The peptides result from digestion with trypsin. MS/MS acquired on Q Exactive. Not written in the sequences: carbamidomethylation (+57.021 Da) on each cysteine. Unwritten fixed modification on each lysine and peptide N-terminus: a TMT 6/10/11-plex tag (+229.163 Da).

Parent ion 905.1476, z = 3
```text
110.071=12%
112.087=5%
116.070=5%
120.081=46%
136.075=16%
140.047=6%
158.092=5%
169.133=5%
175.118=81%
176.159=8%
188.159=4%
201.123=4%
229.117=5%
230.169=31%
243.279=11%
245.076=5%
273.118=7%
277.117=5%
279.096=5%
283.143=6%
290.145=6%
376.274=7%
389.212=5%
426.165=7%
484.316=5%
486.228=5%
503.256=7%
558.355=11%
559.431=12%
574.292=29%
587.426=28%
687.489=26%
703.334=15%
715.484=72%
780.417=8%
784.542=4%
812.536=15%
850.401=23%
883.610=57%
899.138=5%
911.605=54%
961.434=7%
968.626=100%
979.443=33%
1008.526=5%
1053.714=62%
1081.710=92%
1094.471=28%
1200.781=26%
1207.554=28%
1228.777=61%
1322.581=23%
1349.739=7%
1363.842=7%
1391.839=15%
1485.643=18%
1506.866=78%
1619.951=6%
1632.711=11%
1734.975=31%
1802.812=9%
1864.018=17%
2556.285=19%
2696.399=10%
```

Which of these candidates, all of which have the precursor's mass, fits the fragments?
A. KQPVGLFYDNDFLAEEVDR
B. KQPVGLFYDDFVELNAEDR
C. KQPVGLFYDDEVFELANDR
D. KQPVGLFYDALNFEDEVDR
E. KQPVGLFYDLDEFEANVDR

E = KQPVGLFYDLDEFEANVDR. Matching b and y ions: 17 for A, 16 for B, 16 for C, 17 for D and 26 for E.

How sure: 0.99
Identified fragments:
b5: 968.626
b6: 1081.710
y1: 175.118
b9: 1506.866
b2: 715.484
a6: 1053.714
b7: 1228.777
a4: 883.610
b4: 911.605
imm F: 120.081
y8: 979.443
b11: 1734.975
tag ion: 230.169
y5: 574.292
b1: 587.426
y10: 1207.554
y9: 1094.471
a2: 687.489
a7: 1200.781
y11: 1322.581
y7: 850.401
y12: 1485.643
b12: 1864.018
imm Y: 136.075
b3: 812.536
b8: 1391.839
y6: 703.334
a1: 559.431
y13: 1632.711
y15: 1802.812
y4: 503.256
y8-H2O: 961.434
FYD internal: 426.165
y2-NH3: 273.118
a8: 1363.842
b10: 1619.951
y2: 290.145
y1-NH3: 158.092
YD internal: 279.096
DE internal: 245.076
DL internal: 229.117
imm R-NH3: 112.087
y3: 389.212
precursor-H2O+++: 899.138
EF internal: 277.117
y4-NH3: 486.228
a3: 784.542
DL-CO internal: 201.123